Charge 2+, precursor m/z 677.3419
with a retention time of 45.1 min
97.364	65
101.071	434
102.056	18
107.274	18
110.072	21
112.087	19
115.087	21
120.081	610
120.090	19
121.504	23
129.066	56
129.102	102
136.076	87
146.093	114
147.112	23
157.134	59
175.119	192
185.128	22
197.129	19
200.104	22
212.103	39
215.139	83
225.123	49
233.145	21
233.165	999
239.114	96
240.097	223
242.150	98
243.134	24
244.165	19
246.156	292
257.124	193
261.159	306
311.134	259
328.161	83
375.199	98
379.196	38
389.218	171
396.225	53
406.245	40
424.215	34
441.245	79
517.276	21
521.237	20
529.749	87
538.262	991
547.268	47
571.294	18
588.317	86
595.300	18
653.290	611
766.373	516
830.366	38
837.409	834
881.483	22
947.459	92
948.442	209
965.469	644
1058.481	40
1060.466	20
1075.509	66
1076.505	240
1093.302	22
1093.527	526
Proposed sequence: FIQQAIDYEAR
Chance of being right: 99%
Close rivals: none
Modifications: none; Formula: C61H92N16O19; Calculated monoisotopic mass: 1352.6725 Da; Precursor mass error: -2.4 ppm; Explained intensity: 84%; Backbone bonds with an ion: 9 of 10; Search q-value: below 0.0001; Protein match: Aspartyl/glutamyl-tRNA(Asn/Gln) amidotransferase subunit B (gatB, A1B3C9); Organism: Paracoccus denitrificans; Stretches of unproven order: F1-I2
Peak identities:
101.071	imm(Q)
102.056	imm(E)
112.087	imm(R-17)
120.081	imm(F)
136.076	imm(Y)
157.134	internal-AI-28
175.119	y1
185.128	internal-AI
200.104	internal-QA
233.165	a2
242.150	internal-IQ
246.156	y2
257.124	internal-QQ
261.159	b2
328.161	internal-QQA
375.199	y3
389.218	b3
441.245	internal-IQQA
517.276	b4
521.237	y4-17
538.262	y4
547.268	y9^2
588.317	b5
595.300	y10-17^2
653.290	y5
766.373	y6
837.409	y7
947.459	y8-18
948.442	y8-17
965.469	y8
1075.509	y9-18
1076.505	y9-17
1093.527	y9

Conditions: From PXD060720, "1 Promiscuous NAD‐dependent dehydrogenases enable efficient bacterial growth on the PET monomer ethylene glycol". The biological source of the sample is Paracoccus denitrificans SD1. Sample details: material: cells. Enzyme: trypsin. Tandem mass spectra were obtained on Orbitrap Exploris 480 by means of HCD fragmentation.